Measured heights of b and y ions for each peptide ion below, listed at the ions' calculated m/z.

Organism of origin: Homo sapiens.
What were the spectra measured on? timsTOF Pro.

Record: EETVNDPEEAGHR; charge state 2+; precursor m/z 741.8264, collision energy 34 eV
#1 259.092:15 [b2]
#2 360.140:37 [b3]
#3 369.199:17 [y3]
#4 440.236:25 [y4]
#5 459.209:26 [b4]
#6 569.279:24 [y5]
#7 573.251:14 [b5]
#8 688.278:21 [b6]
#9 698.322:21 [y6]
#10 795.374:100 [y7]
#11 910.401:11 [y8]
#12 1024.444:26 [y9]
#13 1114.453:14 [b10]
#14 1123.513:14 [y10]
#15 1171.475:4 [b11]
#16 1224.560:5 [y11]

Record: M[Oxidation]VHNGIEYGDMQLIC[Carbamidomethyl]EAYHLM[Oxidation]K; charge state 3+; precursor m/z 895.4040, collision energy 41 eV
#1 294.148:55 [y2]
#2 384.170:55 [b3]
#3 407.232:48 [y3]
#4 534.236:76 [y8(2+)]
#5 544.291:52 [y4]
#6 566.740:55 [b10(2+)]
#7 590.778:78 [y9(2+)]
#8 632.260:45 [b11(2+)]
#9 647.320:59 [y10(2+)]
#10 668.318:59 [b6]
#11 696.290:57 [b12(2+)]
#12 707.354:19 [y5]
#13 752.832:100 [b13(2+)]
#14 776.870:59 [y12(2+)]
#15 778.392:22 [y6]
#16 797.361:55 [b7]
#17 809.374:13 [b14(2+)]
#18 907.434:31 [y7]
#19 960.424:21 [b8]
#20 1008.947:40 [y16(2+)]
#21 1017.446:41 [b9]
#22 1065.489:17 [y17(2+)]
#23 1067.465:37 [y8]
#24 1094.000:39 [y18(2+)]
#25 1132.473:41 [b10]
#26 1180.549:26 [y9]
#27 1263.513:46 [b11]
#28 1293.633:20 [y10]
#29 1391.572:10 [b12]

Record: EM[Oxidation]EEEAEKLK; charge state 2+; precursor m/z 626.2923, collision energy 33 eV
#1 260.197:50 [y2]
#2 277.085:52 [b2]
#3 388.292:44 [y3]
#4 406.128:44 [b3]
#5 517.334:7 [y4]
#6 535.170:7 [b4]
#7 588.372:58 [y5]
#8 664.213:34 [b5]
#9 717.414:100 [y6]
#10 846.457:50 [y7]
#11 975.499:82 [y8]
#12 992.388:18 [b8]

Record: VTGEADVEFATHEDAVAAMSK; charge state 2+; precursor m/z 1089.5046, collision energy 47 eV
#1 365.185:96 [y3]
#2 387.187:71 [b4]
#3 436.222:13 [y4]
#4 458.225:47 [b5]
#5 507.260:53 [y5]
#6 573.251:100 [b6]
#7 606.328:84 [y6]
#8 672.320:72 [b7]
#9 677.365:56 [y7]
#10 792.392:35 [y8]
#11 801.362:77 [b8]
#12 921.435:33 [y9]
#13 1058.494:73 [y10]
#14 1120.516:36 [b11]
#15 1159.541:37 [y11]
#16 1230.578:36 [y12]
#17 1506.689:37 [y14]

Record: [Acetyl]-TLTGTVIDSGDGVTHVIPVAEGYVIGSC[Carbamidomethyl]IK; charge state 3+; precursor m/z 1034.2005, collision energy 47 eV
#1 257.150:90 [b2]
#2 358.197:41 [b3]
#3 420.228:26 [y3]
#4 507.260:77 [y4]
#5 516.266:63 [b5]
#6 564.281:40 [y5]
#7 939.497:46 [y8]
#8 996.518:59 [y9]
#9 1086.062:65 [y21(2+)]
#10 1125.561:35 [y10]
#11 1129.578:14 [y22(2+)]
#12 1159.548:88 [b12]
#13 1187.091:38 [y23(2+)]
#14 1196.598:14 [y11]
#15 1243.633:43 [y24(2+)]
#16 1293.168:69 [y25(2+)]
#17 1343.691:100 [y26(2+)]
#18 1372.202:70 [y27(2+)]
#19 1477.744:70 [b29(2+)]

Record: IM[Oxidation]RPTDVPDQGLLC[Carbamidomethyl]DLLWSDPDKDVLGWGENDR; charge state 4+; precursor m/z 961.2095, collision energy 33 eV
#1 365.681:34 [b6(2+)]
#2 388.670:49 [y6(2+)]
#3 404.189:20 [y3]
#4 415.215:64 [b7(2+)]
#5 417.180:48 [y7(2+)]
#6 463.742:74 [b8(2+)]
#7 473.723:76 [y8(2+)]
#8 533.231:31 [y4]
#9 585.285:63 [b10(2+)]
#10 590.253:69 [y5]
#11 613.795:92 [b11(2+)]
#12 670.337:49 [b12(2+)]
#13 726.879:39 [b13(2+)]
#14 730.355:25 [b6]
#15 750.857:39 [y13(2+)]
#16 776.332:28 [y6]
#17 806.895:41 [b14(2+)]
#18 808.371:13 [y14(2+)]
#19 829.424:51 [b7]
#20 833.354:100 [y7]
#21 851.887:35 [y15(2+)]
#22 864.408:34 [b15(2+)]
#23 920.950:13 [b16(2+)]
#24 944.927:48 [y16(2+)]
#25 946.438:29 [y8]
#26 977.492:25 [b17(2+)]
#27 1001.469:26 [y17(2+)]
#28 1041.503:7 [b9]
#29 1045.506:46 [y9]
#30 1058.011:34 [y18(2+)]
#31 1070.532:13 [b18(2+)]
#32 1114.048:14 [b19(2+)]
#33 1115.524:40 [y19(2+)]
#34 1160.533:16 [y10]
#35 1195.540:42 [y20(2+)]
#36 1226.583:14 [b11]
#37 1252.082:49 [y21(2+)]
#38 1277.601:21 [b22(2+)]
#39 1308.624:32 [y22(2+)]
#40 1339.667:24 [b12]
#41 1399.162:28 [b24(2+)]
#42 1401.164:16 [y24(2+)]
#43 1403.655:39 [y12]
#44 1448.696:29 [b25(2+)]
#45 1452.752:51 [b13]
#46 1507.203:17 [y26(2+)]
#47 1533.749:24 [b27(2+)]

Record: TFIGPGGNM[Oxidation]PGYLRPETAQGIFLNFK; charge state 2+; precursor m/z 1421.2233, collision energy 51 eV
#1 521.308:100 [y4]
#2 668.377:47 [y5]
#3 891.403:92 [b9]
#4 1321.625:26 [b13]
#5 1364.721:83 [y12]

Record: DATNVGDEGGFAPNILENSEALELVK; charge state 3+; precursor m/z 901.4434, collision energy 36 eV
#1 246.181:18 [y2]
#2 288.119:11 [b3]
#3 359.265:33 [y3]
#4 402.162:82 [b4]
#5 488.308:36 [y4]
#6 501.230:100 [b5]
#7 501.777:24 [y9(2+)]
#8 558.252:23 [b6]
#9 566.298:15 [y10(2+)]
#10 601.392:27 [y5]
#11 622.840:14 [y11(2+)]
#12 672.429:43 [y6]
#13 673.279:22 [b7]
#14 679.382:15 [y12(2+)]
#15 784.930:67 [y14(2+)]
#16 801.472:45 [y7]
#17 802.321:24 [b8]
#18 820.449:25 [y15(2+)]
#19 859.343:14 [b9]
#20 888.504:18 [y8]
#21 893.983:17 [y16(2+)]
#22 916.364:21 [b10]
#23 922.494:13 [y17(2+)]
#24 951.004:12 [y18(2+)]
#25 1002.547:33 [y9]
#26 1015.526:9 [y19(2+)]
#27 1063.433:15 [b11]
#28 1073.039:13 [y20(2+)]
#29 1101.550:26 [y21(2+)]
#30 1131.589:26 [y10]
#31 1134.470:24 [b12]
#32 1151.084:16 [y22(2+)]
#33 1244.673:15 [y11]
#34 1345.566:18 [b14]
#35 1357.757:10 [y12]
#36 1458.650:9 [b15]
#37 1568.853:5 [y14]
#38 1571.734:11 [b16]
#39 1700.776:13 [b17]